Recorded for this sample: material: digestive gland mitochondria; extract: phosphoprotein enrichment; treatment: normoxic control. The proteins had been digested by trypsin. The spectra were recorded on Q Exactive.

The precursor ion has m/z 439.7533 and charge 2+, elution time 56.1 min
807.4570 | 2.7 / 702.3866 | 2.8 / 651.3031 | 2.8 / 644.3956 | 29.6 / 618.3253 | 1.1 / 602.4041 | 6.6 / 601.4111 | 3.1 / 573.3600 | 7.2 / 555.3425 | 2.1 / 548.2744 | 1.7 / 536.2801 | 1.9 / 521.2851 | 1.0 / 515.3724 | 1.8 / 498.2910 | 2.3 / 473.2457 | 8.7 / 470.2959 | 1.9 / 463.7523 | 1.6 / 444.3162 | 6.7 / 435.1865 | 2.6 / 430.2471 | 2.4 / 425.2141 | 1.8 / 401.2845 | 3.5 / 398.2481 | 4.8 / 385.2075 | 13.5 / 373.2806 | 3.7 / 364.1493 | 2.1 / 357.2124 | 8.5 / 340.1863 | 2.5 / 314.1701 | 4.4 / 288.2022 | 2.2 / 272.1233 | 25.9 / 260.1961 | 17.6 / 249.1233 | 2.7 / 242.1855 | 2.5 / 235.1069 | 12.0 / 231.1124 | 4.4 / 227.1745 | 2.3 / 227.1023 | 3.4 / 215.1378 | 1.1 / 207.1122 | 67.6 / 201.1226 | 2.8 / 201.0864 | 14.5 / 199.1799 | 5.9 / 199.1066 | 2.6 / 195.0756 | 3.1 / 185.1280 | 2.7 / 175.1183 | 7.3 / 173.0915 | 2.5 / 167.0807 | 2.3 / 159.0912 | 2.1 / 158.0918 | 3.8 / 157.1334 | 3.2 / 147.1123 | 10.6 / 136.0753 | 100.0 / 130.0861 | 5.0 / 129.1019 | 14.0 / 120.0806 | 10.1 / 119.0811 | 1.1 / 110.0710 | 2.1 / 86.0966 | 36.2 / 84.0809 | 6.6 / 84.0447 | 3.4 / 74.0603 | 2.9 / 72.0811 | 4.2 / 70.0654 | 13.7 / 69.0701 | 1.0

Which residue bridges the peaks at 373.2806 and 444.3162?
With a residue mass of 71.0371, alanine (A) matches the gap of 71.0356.

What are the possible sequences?
AYAEAILK, 0.99

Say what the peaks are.
84.0447 = E-H2O immonium; 84.0809 = K-NH3 immonium; 86.0966 = L/I immonium; 129.1019 = y1-H2O; 130.0861 = y1-NH3; 136.0753 = Y immonium; 147.1123 = y1; 157.1334 = internal AI-CO; 173.0915 = internal AE-CO; 185.1280 = internal AI; 199.1799 = internal IL-CO; 201.0864 = internal AE; 207.1122 = a2; 227.1745 = internal IL; 235.1069 = b2; 242.1855 = y2-H2O; 260.1961 = y2; 272.1233 = internal AEA; 314.1701 = internal EAI; 364.1493 = internal YAE; 373.2806 = y3; 385.2075 = internal AEAI; 435.1865 = b4; 444.3162 = y4; 555.3425 = y5-H2O; 573.3600 = y5; 644.3956 = y6; 807.4570 = y7